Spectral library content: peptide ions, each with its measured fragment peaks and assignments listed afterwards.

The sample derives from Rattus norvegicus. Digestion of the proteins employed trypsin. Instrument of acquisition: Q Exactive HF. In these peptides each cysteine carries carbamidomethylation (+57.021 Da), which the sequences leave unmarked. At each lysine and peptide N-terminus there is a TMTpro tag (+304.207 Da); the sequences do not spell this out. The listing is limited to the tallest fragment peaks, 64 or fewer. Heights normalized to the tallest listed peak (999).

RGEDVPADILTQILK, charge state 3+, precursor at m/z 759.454
119.081 14
120.081 14
197.128 10 int VP
214.155 13
230.113 46 int TQ
230.170 20
233.180 17
284.124 30 int PAD
305.214 22 tag ion
325.187 11 int LTQ-18
343.197 20 int LTQ
388.288 16
397.208 10 int PADI
451.320 223 y1
564.404 344 y2
628.846 11
677.488 166 y3
690.421 11
735.915 13
745.379 11 b4-17
762.406 227 b4
787.537 21 y4-18
788.520 48 y4-17
805.546 71 y4
844.448 30 b5-17
861.474 91 b5
906.594 117 y5
958.527 16 b6
984.456 27
988.468 18
1001.568 15 a7
1019.678 31 y6
1029.565 35 b7
1046.589 16
1072.608 24
1127.566 18 b8-17
1132.761 13 y7
1144.591 999 b8
1194.698 10
1210.628 16
1229.681 25 a9
1257.676 397 b9
1342.765 62 a10
1370.760 257 b10
1427.785 40
1443.810 15 a11
1453.797 212 b11-18
1471.810 115 b11
1488.835 55
1517.946 18
1555.841 17
1571.871 35 a12
1581.854 77 b12-18
1599.866 131 b12
1712.949 23 b13
1839.998 11
2099.197 21
2116.182 38
2120.210 21
2258.339 11
2276.266 30
2874.559 18
Probability: 0.99

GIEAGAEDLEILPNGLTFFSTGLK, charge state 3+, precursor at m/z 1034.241
120.081 55 imm(F)
138.055 42
201.124 49 int DL-28
204.087 28
212.103 64 int PN
215.139 27 int LT
229.118 36 int DL
230.170 35
243.134 69 int IE
245.077 56 int ED
269.125 134 int PNG
305.215 42 tag ion
316.114 47 int AED
337.187 53
354.214 80
358.161 68 int EDL
373.136 71 int GAED
382.209 84 int LPNG
418.299 38
444.172 74
448.219 35
451.320 334 y1
465.247 68
475.320 97 b2
483.255 39 int PNGLT
564.404 118 y2
604.363 251 b3
621.426 276 y3
630.324 29 int PNGLTF
635.384 39
675.400 265 b4
722.474 196 y4
731.499 34
732.421 412 b5
773.485 29
776.426 27
803.458 557 b6
809.505 381 y5
864.491 35
869.542 40
889.515 31
932.501 374 b7
956.574 288 y6
1029.518 65 b8-18
1047.528 999 b8
1103.643 182 y7
1160.613 290 b9
1204.691 218 y8
1222.618 30
1261.662 50 a10
1271.647 38 b10-18
1289.655 754 b10
1374.802 63 y10
1384.726 28 b11-18
1402.740 388 b11
1488.844 44 y11
1515.823 379 b12
1567.876 56 y12-18
1568.874 72 y12-17
1585.892 585 y12
1698.978 64 y13
1907.036 78
1912.045 42
2068.172 469
Probability: 0.98